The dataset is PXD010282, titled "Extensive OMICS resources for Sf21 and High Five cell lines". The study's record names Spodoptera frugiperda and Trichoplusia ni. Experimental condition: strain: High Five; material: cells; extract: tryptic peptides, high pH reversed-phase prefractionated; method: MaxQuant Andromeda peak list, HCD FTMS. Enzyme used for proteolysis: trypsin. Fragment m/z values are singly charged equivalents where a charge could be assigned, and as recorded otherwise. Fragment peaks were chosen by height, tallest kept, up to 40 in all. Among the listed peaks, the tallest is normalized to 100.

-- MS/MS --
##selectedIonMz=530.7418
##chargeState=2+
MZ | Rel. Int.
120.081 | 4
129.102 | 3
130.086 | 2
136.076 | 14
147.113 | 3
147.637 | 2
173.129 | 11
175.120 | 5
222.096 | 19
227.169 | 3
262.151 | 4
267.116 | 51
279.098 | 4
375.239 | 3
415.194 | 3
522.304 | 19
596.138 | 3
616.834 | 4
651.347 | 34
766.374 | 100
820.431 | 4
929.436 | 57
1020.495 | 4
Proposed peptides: {"MYDEFLSR": 0.99}
Chemical formula: C47H69N11O15S | Matched intensity: 83% | Cleavages seen: 7 of 7 | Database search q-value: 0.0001 | Stretches of unproven order: none
Assignments: {"y1": 175.120, "y2": 262.151, "y3": 375.239, "y4": 522.304, "y5": 651.347, "y6": 766.374, "y7": 929.436, "a2": 267.116, "YD internal": 279.098, "immonium F": 120.081, "immonium Y": 136.076}